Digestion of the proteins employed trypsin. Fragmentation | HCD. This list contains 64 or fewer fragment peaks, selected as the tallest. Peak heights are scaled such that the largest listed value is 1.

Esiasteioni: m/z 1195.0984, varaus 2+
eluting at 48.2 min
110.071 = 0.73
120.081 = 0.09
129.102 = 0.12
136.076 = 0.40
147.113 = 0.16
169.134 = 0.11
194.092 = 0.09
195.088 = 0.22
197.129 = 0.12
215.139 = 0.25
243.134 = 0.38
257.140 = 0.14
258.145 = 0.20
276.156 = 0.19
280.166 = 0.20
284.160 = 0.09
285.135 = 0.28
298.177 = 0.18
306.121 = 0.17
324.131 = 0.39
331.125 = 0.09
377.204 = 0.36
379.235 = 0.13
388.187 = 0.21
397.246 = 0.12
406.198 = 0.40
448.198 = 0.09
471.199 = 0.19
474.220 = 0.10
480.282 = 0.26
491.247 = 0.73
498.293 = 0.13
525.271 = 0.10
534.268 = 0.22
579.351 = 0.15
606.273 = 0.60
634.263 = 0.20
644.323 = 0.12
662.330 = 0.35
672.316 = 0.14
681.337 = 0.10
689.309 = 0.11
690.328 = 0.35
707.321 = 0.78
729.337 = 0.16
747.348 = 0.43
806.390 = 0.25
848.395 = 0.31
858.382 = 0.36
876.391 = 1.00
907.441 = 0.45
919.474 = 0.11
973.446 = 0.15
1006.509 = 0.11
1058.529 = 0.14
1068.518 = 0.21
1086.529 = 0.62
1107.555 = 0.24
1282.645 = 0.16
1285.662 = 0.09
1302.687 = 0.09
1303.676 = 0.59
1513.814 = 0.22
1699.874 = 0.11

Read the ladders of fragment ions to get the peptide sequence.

With m/z 1195.0984 and charge 2+, the precursor has a neutral mass of 2388.182 Da.

Here is the y series, read from the C-terminus and starting from water plus a proton (19.018):
y1 147.113: +128.095 = K
y2 276.156: +129.043 = E
y3 377.204: +101.048 = T
y4 491.247: +114.043 = N
y5 606.273: +115.026 = tentatively D
y6 707.321: +101.048 = T
y7 806.390: +99.069 = V
y8 907.441: +101.051 = T
y9 1006.509: +99.068 = V
y10 1107.555: +101.046 = T
y12 1303.676: +196.121 = possibly P + V
y14 1513.814: +210.138 = possibly L/I + P
y? 1699.874: +186.060 = possibly W, or A + D, or E + G
MH+ - last y ion: 689.32 = a gap of unknown composition

b series, read from the N-terminus, beginning at a proton (1.007):
b2 243.134: +242.127 = possibly E + L/I, or K + N
b3 406.198: +163.064 = Y
b5 690.328: +284.130 = possibly F + H
b6 747.348: +57.020 = G
b7 876.391: +129.043 = E
b8 973.446: +97.055 = P
b9 1086.529: +113.083 = L/I
b11 1282.645: +196.116 = possibly P + V

Sequence with mass gaps: [242.127 Da]Y[284.130 Da]GEPL[196.116 Da]TVTVT[115.026 Da]NTEK. L is written for L/I.

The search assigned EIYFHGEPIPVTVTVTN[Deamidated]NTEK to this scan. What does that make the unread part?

The gap of 242.127 is EI, calculated 242.127.
The gap of 284.130 is FH, calculated 284.127.
The gap of 196.116 is PV, calculated 196.121.
The gap of 115.026 is N[Deamidated], calculated 115.027.
The whole peptide comes to 2388.185 Da, against 2388.182 measured.

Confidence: fairly high
Matched peaks: immonium H at 110.071, immonium F at 120.081, y1-18 at 129.102, immonium Y at 136.076, y1 at 147.113, int. PV-28 at 169.134, int. HG at 195.088, int. PV at 197.129, a2 at 215.139, b2 at 243.134, int. FH-28 at 257.140, y2-18 at 258.145, y2 at 276.156, int. PVT-18 at 280.166, int. FH at 285.135, int. PVT at 298.177, int. HGE-18 at 306.121, int. HGE at 324.131, int. TN[Deamidated]N at 331.125, y3 at 377.204, b3-18 at 388.187, int. PVTV at 397.246, b3 at 406.198, int. YFH at 448.198, int. FHGE at 471.199, y4-17 at 474.220, y4 at 491.247, int. PVTVT at 498.293, y5 at 606.273, a5 at 662.330, b5-18 at 672.316, y6-18 at 689.309, b5 at 690.328, y6 at 707.321, b6-18 at 729.337, b6 at 747.348, y7 at 806.390, a7 at 848.395, b7-18 at 858.382, b7 at 876.391, y8 at 907.441, b8 at 973.446, y9 at 1006.509, a9 at 1058.529, b9-18 at 1068.518, b9 at 1086.529, y10 at 1107.555, b11 at 1282.645, y12-18 at 1285.662, y12 at 1303.676, y14 at 1513.814, y16 at 1699.874